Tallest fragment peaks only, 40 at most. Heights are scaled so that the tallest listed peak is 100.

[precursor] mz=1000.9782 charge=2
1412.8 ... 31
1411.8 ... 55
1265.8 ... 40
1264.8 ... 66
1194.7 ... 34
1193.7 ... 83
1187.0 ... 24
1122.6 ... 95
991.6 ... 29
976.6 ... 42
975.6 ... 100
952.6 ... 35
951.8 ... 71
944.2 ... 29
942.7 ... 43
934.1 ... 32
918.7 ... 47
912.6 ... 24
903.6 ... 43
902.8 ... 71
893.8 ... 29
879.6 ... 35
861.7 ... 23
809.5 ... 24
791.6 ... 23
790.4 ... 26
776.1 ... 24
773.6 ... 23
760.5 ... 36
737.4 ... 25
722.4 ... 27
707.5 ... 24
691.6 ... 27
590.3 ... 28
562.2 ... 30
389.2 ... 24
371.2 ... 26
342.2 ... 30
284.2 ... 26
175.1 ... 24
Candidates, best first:
1. TPEDFFAAFGPVFQSNAR - 0.90
Modified residues: none; Formula: C93H129N23O27; Intensity explained: 54%; Bonds covered: 8 of 17; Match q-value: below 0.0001; Protein: DnaJ domain-containing protein (TGME49_203380, S8GNH8); Residues: 245-262; Taxon: Toxoplasma gondii; Observed mass: 1999.942 Da
Labelled peaks: y1 at 175.1 | y3-H2O at 342.2 | y10++ at 562.2 | b5 at 590.3 | y6 at 722.4 | b6 at 737.4 | b7-H2O at 790.4 | b8 at 879.6 | y8 at 918.7 | y9 at 975.6 | y9 isotope at 976.6 | y10 at 1122.6 | y11 at 1193.7 | y11 isotope at 1194.7 | y12 at 1264.8 | y12 isotope at 1265.8 | y13 at 1411.8 | y13 isotope at 1412.8

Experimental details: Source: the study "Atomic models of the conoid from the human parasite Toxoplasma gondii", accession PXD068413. Taxonomy: Toxoplasma gondii. Digestion protease: trypsin. Acquired on Orbitrap Eclipse. Fragments were measured at unit resolution, so match them within 0.5 m/z.